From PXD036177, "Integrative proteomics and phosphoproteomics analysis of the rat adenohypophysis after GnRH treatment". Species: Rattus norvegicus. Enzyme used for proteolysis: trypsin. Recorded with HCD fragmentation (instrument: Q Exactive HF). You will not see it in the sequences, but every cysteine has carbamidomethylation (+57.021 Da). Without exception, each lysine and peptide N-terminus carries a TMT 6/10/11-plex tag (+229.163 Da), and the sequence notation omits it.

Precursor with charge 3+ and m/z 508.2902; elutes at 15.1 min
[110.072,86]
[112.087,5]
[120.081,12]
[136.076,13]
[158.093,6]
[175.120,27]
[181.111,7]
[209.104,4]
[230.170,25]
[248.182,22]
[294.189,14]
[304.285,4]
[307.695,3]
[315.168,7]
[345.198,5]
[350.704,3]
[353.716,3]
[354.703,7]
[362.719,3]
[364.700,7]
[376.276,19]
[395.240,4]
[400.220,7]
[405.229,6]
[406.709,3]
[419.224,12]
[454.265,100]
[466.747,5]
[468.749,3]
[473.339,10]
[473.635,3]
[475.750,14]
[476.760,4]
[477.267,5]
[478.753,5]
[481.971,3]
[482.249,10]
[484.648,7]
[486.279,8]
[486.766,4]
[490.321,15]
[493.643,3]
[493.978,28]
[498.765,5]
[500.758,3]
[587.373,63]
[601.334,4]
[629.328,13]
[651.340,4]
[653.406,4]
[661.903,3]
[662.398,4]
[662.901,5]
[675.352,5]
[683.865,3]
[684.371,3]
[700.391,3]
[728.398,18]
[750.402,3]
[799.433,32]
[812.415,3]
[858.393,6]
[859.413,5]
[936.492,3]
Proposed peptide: DHFVAHPNK
Estimated confidence: near certain
Modified residues: only the fixed ones | Molecular formula: C64[13C]8H109N17[15N]2O17 | Theoretical neutral mass: 1521.8458 Da | Precursor mass error: +2.0 ppm | Bonds covered: 7 of 8 | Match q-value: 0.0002 | Species: Rattus norvegicus | Measured neutral mass: 1521.849 Da | Stretches of unproven order: H2-F3
Interpreted peaks: 376.276 y1 | 490.321 y2 | 587.373 y3 | 294.189 y3^2 | 362.719 y4^2 | 345.198 b1 | 629.328 b3 | 315.168 b3^2 | 728.398 b4 | 364.700 b4^2 | 799.433 b5 | 400.220 b5^2 | 936.492 b6 | 468.749 b6^2 | 454.265 a2 | 601.334 a3 | 181.111 int(AH-28) | 209.104 int(AH) | 110.072 imm. H | 120.081 imm. F | 230.170 whole tag